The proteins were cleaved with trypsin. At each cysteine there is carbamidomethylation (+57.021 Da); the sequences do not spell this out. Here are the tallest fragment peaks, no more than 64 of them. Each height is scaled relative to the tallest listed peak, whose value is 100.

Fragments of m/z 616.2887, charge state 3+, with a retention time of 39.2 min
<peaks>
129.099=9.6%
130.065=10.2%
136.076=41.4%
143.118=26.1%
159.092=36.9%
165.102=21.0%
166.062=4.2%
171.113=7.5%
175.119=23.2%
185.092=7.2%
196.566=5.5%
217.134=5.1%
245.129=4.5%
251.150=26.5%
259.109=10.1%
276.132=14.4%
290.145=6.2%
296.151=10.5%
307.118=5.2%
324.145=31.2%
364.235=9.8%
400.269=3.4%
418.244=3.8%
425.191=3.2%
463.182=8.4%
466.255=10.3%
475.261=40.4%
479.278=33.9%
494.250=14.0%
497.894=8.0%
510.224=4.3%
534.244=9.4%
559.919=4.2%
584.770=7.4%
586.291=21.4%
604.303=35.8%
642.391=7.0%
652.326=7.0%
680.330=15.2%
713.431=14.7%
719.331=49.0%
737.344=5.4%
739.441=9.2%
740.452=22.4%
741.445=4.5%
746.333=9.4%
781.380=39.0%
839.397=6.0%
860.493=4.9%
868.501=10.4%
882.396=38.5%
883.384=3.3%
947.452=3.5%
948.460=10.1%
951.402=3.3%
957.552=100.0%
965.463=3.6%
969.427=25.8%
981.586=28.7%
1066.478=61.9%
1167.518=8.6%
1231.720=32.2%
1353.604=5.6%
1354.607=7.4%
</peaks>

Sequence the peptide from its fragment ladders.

The 3+ precursor ion, m/z 616.2887, has neutral mass 1845.844 Da.

y ladder from the C-terminus, baseline water + proton = 19.018:
y1 175.119: +156.101 = R
y2 290.145: +115.026 = D
y3 418.244: +128.099 = K
y4 475.261: +57.017 = G
y5 604.303: +129.042 = E
y6 719.331: +115.028 = D
y7 882.396: +163.065 = Y
y8 969.427: +87.031 = S
y9 1066.478: +97.051 = P
y10 1167.518: +101.040 = T
y11 1353.604: +186.086 = W
The last y ion falls 493.25 short of MH+, which corresponds to a gap (residues unknown)

From the N-terminus, the b series, with one proton (1.007) as its origin:
b2 171.113: +170.106 = tentatively A + V, or G + L/I, order unknown
b4 494.250: +323.137 = tentatively H + W, order unknown
b5 680.330: +186.080 = W
b6 781.380: +101.050 = T
b8 965.463: +184.083 = tentatively P + S, order unknown

That gives [170.106 Da][323.137 Da]WTPSYDEGKDR; these steps do not settle the rest.

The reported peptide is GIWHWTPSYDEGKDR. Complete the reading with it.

The gap of 170.106 is GI, calculated 170.106.
The gap of 323.137 is WH, calculated 323.138.
The peptide's calculated mass is 1845.843 Da.

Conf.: 99%
Peaks accounted for:
- y9, 1066.48
- y6, 719.33
- immonium Y, 136.08
- y4, 475.26
- b6, 781.38
- y7, 882.40
- immonium W, 159.09
- y5, 604.30
- int. WH, 324.15
- a2, 143.12
- y8, 969.43
- y1, 175.12
- y5-18, 586.29
- b5, 680.33
- b4, 494.25
- int. WH-28, 296.15
- a4, 466.26
- y10, 1167.52
- int. PSYD, 463.18
- b2, 171.11
- y11+i, 1354.61
- int. PS, 185.09
- y2, 290.15
- y11, 1353.60
- int. WHW, 510.22
- y3, 418.24
- b8, 965.46
- b8-18, 947.45
- int. HWT, 425.19
Likely co-fragmented peptide: FQPFALEKPR (2+), giving b2 276.13, y3 400.27, y5 642.39, y6 713.43, y7 860.49, y8 957.55